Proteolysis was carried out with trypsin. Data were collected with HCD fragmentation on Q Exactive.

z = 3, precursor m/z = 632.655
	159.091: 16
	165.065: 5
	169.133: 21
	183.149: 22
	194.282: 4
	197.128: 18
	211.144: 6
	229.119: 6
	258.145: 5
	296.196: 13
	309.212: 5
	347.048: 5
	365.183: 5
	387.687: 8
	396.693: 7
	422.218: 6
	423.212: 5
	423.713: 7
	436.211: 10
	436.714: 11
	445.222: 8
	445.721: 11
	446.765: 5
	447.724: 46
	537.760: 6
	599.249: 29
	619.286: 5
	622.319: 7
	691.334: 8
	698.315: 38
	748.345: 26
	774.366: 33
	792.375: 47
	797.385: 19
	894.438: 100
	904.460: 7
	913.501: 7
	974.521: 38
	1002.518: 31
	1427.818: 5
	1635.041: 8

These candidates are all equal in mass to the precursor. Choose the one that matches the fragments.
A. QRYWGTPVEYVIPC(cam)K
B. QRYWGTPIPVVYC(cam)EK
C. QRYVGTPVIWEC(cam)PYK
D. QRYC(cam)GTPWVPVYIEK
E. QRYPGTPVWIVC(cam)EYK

Candidate B. Matched b and y ions stand at 4 for A, 10 for B, 0 for C, 0 for D and 2 for E.

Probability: 0.99
Annotation: 159.091 -> imm. W, 169.133 -> int. PV-CO, 183.149 -> int. PI-CO, 197.128 -> int. PV, 211.144 -> int. PI, 258.145 -> y(2)-H2O, 296.196 -> int. PVV, 387.687 -> b(6)-H2O++, 396.693 -> b(6)++, 436.211 -> b(7)-H2O++, 436.714 -> b(7)-H2O++ isotope, 445.222 -> b(7)++, 447.724 -> y(7)++, 599.249 -> y(4), 691.334 -> b(5), 698.315 -> y(5), 774.366 -> b(6)-H2O, 792.375 -> b(6), 797.385 -> y(6), 894.438 -> y(7), 974.521 -> a(8), 1002.518 -> b(8)